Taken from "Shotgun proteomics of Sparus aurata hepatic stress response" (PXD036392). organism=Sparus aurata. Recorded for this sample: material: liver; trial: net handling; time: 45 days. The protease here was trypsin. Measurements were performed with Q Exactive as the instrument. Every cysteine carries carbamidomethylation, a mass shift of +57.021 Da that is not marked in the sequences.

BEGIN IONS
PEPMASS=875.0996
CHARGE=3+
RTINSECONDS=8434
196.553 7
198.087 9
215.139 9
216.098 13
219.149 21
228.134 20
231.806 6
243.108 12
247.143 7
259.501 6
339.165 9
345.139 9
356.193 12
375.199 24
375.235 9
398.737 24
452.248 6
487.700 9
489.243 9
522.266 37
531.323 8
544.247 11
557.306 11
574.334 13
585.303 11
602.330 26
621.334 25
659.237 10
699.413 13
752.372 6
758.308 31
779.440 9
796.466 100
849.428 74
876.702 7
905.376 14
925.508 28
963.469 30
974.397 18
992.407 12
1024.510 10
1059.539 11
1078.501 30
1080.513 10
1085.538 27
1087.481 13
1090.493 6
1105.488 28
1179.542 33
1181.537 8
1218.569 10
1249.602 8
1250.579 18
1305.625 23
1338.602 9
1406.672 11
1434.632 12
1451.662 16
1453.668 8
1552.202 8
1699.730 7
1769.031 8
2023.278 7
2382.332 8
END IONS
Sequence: FVQNIINTEINSATDNPMVFAER - 99%
PTMs: none | Molecular formula: C114H179N31O38S | Precursor error: +0.8 ppm | Matched intensity: 41% | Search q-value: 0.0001 | Source protein: Histidine ammonia-lyase (HAL, A0A671U271) | Position in protein: 443-465 | Taxon: Sparus aurata | Measured neutral mass: 2622.277 Da
Identified fragments:
ion	m/z
a2	219.149
b2	247.143
int. NTE	345.139
int. QNI	356.193
b3	375.199
b4	489.243
y4	522.266
a5	574.334
b5-NH3	585.303
b5	602.330
y5	621.334
y6	752.372
y7	849.428
y8	963.469
b9	1059.539
y9	1078.501
y10	1179.542
y11	1250.579
y13-NH3	1434.632
y13	1451.662